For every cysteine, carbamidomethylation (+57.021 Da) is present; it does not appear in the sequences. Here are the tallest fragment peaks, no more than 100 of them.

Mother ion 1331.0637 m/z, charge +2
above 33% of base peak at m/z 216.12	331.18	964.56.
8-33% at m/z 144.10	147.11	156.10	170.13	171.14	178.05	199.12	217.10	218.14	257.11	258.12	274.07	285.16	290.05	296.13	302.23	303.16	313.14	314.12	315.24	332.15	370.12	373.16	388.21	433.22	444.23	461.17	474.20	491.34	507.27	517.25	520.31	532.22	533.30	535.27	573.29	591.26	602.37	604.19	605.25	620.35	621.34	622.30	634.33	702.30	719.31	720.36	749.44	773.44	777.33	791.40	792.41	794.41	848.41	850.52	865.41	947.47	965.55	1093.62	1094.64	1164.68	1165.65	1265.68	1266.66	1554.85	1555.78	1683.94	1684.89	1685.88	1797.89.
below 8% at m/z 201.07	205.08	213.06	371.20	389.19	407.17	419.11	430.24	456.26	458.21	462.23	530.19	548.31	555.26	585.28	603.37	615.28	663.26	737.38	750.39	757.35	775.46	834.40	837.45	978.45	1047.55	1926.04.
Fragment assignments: none
Possible peptides: unidentified

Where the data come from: The protease here was trypsin. Precursor fragmentation: HCD. MS2 resolution: low (0.5 m/z tolerance).